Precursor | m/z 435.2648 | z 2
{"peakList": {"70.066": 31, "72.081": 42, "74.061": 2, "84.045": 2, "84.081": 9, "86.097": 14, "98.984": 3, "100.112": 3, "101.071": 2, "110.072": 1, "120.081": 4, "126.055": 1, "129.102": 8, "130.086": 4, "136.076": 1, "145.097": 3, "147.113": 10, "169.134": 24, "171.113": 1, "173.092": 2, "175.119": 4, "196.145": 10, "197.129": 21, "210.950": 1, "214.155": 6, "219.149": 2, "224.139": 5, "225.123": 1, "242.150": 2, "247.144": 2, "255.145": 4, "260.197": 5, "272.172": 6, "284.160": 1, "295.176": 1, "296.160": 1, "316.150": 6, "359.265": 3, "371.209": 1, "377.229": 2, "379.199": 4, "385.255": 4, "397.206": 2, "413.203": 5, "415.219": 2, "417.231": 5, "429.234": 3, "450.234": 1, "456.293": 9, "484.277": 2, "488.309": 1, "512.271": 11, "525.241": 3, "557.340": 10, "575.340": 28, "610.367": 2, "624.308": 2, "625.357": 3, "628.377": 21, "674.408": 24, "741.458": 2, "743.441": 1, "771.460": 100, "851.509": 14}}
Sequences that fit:
* QLATALPR	0.99
PTMs: none | Molecular formula: C38H68N12O11 | Monoisotopic mass: 868.5131 Da | Precursor mass error: +2.3 ppm | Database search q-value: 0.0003 | Protein: Copper resistance protein CopC/CopD (NVIE_014300, A0A060HK45) | Protein positions: 344-351 | Organism: Nitrososphaera viennensis
Matched peaks: 175.12 (y1) | 272.17 (y2) | 385.26 (y3) | 456.29 (y4) | 557.34 (y5) | 628.38 (y6) | 741.46 (y7) | 242.15 (b2) | 255.15 (y2-NH3) | 610.37 (y6-H2O) | 224.14 (b2-H2O) | 225.12 (b2-NH3) | 295.18 (b3-H2O) | 296.16 (b3-NH3) | 397.21 (b4-NH3) | 101.07 (a1) | 214.16 (a2) | 70.07 (imm. P) | 74.06 (imm. T) | 84.05 (imm. Q-NH3) | 86.10 (imm. L/I)

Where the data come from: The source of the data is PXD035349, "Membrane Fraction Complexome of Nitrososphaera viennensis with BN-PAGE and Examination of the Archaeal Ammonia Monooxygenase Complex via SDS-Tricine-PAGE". The biological source of the sample is Nitrososphaera viennensis EN76. Membrane fractions were isolated by ultracentrifugation, solubilised with DDM and separated by 3-12% BN-PAGE or 15% SDS-Tricine-PAGE. Gel bands were reduced, alkylated and digested with trypsin, chymotrypsin or GluC, then desalted on C18 StageTips. Analysis by nanoLC-MS/MS on a Q Exactive HF-X with HCD. Sample details: strain: EN76; material: membrane fraction; medium: freshwater medium with ammonium chloride and pyruvate; setting: continuous bioreactor culture; extract: n-dodecyl-beta-D-maltoside solubilised membrane proteins, gel bands. Protease for the digest: trypsin. Fragments with a clear isotope pattern were recalculated as singly charged ions.